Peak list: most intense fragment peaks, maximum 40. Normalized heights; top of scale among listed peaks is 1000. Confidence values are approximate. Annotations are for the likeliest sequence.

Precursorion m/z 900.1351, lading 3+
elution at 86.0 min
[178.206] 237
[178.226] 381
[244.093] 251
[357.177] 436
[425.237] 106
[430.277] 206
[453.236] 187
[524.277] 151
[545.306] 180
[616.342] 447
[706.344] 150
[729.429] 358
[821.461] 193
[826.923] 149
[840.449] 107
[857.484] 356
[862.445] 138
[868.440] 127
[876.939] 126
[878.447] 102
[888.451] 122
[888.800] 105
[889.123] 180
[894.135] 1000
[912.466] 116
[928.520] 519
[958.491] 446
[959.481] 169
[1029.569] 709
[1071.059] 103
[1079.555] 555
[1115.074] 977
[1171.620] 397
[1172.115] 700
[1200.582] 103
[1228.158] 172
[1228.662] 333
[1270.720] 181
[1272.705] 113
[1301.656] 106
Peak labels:
m/z 430.277: y4
m/z 545.306: y5 +D
m/z 616.342: y6 +A
m/z 729.429: y7 +L
m/z 857.484: y8 +Q
m/z 928.520: y9 +A
m/z 1029.569: y10 +T
m/z 1270.720: y12 +QL
m/z 958.491: y17++
m/z 1079.555: y18++ +K[+114.0429]
m/z 1115.074: y19++ +A
m/z 1171.620: y20++ +L
m/z 1228.158: y21++ +L
m/z 244.093: b2 +QD
m/z 357.177: b3 +L
m/z 453.236: b4-NH3
m/z 524.277: b5-NH3
m/z 876.939: b14-H2O++
m/z 912.466: b15-H2O++
m/z 894.135: prec-H2O+++
m/z 1172.115: y20++ isotope
m/z 1228.662: y21++ isotope
Proposed peptide: QDLLAK[+114.0429]C[+57.0215]DRVDQLTAQLADLAAR - 0.99
Modified residues: a diglycine remnant of ubiquitin on K6 and carbamidomethylation on C7; Molecular formula: C112H192N36O39S; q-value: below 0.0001; Protein match: Vinculin (VCL, P18206); Residues the ladder does not order: Q1-D2, C7-D11, Q12-L13, L20-R23

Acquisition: The sample analysed here came from Homo sapiens. Conditions of this sample: strain: HEK293T; material: cells; genotype: mysterin wild type overexpression; extract: K-ε-GG ubiquitin remnant peptide enrichment. Proteins were digested with trypsin. The measurements used Orbitrap Fusion Lumos as the mass spectrometer and HCD for fragmentation.